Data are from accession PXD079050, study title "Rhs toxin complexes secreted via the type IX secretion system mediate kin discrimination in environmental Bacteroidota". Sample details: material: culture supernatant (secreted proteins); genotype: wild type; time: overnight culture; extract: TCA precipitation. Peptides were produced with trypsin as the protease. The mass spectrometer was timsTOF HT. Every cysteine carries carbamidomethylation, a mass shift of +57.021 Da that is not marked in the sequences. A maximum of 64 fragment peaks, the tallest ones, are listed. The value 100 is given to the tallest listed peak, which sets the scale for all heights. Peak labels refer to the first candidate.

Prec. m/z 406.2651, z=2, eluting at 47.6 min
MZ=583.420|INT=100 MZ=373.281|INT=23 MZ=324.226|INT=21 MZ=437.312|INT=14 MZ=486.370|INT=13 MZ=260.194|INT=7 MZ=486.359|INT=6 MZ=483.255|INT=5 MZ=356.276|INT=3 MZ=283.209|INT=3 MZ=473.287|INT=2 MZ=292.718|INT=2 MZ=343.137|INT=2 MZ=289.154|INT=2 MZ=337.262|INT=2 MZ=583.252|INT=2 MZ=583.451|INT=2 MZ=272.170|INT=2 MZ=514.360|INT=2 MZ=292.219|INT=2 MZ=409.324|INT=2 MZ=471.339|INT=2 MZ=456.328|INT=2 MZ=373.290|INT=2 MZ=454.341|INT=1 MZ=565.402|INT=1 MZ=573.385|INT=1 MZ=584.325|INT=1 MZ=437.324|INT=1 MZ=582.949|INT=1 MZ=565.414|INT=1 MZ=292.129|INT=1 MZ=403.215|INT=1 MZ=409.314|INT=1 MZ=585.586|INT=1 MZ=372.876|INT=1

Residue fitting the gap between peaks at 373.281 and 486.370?
A residue mass of 113.084, that of leucine or isoleucine (L/I), matches the observed gap of 113.089.

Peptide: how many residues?
It has 7 residues.

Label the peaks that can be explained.
y2 at 260.194 | int(LPI) at 324.226 | y3 at 373.281 | int(LPIL) at 437.312 | y4 at 486.370 | y5 at 583.420

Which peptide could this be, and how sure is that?
1. DLPILLK [90%]

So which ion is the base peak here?
The ion observed at m/z 583.420 is y5. It represents the last 5 residues (PILLK), charge 1+.

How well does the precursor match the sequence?
m/z calculated: 406.2680. Resulting error: -7.2 ppm.

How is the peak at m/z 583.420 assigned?
The peak at m/z 583.420 is assigned to y5, which represents the last 5 residues (PILLK), charge 1+.